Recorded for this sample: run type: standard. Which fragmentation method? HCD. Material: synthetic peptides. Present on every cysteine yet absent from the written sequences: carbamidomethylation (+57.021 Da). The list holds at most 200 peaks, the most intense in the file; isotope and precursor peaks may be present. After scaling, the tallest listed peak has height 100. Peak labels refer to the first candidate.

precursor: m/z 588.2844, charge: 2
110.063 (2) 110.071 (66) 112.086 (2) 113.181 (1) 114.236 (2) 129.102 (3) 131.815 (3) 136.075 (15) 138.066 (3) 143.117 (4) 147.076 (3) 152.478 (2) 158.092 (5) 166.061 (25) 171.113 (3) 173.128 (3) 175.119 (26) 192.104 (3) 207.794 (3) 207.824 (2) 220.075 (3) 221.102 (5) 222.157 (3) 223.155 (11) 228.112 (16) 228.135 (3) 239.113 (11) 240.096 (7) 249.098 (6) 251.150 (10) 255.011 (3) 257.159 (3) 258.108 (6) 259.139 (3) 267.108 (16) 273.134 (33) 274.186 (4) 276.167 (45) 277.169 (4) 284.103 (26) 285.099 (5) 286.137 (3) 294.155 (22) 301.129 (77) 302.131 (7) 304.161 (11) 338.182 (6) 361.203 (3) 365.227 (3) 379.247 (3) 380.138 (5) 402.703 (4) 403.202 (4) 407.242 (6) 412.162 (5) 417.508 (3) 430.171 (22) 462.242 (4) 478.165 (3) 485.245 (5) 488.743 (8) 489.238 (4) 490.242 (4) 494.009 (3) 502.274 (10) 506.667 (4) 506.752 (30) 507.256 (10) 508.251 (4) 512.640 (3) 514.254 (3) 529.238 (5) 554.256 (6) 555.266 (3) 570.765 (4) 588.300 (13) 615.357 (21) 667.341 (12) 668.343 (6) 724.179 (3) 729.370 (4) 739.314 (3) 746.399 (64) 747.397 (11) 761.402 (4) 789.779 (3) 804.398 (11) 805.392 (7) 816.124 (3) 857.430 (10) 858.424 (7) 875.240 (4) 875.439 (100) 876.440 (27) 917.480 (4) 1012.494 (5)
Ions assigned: 110.071 [imm H], 112.086 [imm R-NH3], 136.075 [imm Y], 158.092 [y1-NH3], 175.119 [y1], 228.135 [int(LN)], 239.113 [int(HE-CO)], 249.098 [int(HE-H2O)], 257.159 [y2-NH3], 267.108 [int(HE)], 273.134 [a2], 274.186 [y2], 301.129 [b2], 302.131 [b2+i], 412.162 [b3-H2O], 430.171 [b3], 485.245 [y4-NH3], 502.274 [y4], 506.752 [y8²⁺], 507.256 [y8²⁺+i], 615.357 [y5], 729.370 [y6-NH3], 746.399 [y6], 747.397 [y6+i], 857.430 [y7-H2O], 875.439 [y7], 876.440 [y7+i], 1012.494 [y8]
Candidate: YHEMLNNVR
P(correct): 99%
Mods: none; Formula: C50H78N16O15S; Precursor mass error: -0.9 ppm; Bonds covered: 7 of 8; Precursor neutral mass: 1174.554 Da; Order not shown by the fragments: none